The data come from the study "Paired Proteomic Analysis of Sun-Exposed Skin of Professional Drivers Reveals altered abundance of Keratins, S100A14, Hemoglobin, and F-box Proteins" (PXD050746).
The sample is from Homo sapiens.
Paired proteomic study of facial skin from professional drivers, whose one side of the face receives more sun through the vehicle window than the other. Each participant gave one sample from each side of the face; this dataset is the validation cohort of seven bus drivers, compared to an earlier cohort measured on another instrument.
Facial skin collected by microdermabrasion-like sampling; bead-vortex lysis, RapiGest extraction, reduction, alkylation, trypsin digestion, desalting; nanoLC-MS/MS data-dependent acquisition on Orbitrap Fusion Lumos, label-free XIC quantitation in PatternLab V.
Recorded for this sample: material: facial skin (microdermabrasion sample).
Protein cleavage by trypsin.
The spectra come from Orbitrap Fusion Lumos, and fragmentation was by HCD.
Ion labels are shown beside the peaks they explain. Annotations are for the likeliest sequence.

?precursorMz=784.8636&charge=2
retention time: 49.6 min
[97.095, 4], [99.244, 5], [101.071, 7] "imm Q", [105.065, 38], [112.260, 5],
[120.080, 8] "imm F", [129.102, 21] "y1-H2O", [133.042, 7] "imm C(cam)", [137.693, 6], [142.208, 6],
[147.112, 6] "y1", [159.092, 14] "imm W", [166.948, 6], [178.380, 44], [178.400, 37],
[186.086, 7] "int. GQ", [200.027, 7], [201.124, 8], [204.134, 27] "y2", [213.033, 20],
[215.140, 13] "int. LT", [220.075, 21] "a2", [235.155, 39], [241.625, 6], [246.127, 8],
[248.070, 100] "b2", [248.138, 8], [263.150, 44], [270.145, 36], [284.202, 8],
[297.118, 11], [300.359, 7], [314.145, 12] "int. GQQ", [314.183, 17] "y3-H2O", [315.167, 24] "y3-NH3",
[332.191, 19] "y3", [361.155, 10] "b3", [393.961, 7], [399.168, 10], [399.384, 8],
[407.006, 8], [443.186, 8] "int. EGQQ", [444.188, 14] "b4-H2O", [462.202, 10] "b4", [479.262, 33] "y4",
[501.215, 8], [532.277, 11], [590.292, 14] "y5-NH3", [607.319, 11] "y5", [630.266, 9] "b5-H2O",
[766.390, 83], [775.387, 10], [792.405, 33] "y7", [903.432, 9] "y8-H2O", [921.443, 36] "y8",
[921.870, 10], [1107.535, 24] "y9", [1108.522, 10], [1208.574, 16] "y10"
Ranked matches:
- SC(+57.02)LTWEGQQFQGK: 99%
Elemental formula: C68H101N19O22S
Precursor error: +2.4 ppm
Cleavages seen: 10 of 12
Source protein: Nuclear transport factor 2 (NUTF2, P61970)
Protein positions: 37-49
Neutral mass: 1567.713 Da
Cleavage: one end was not made by the enzyme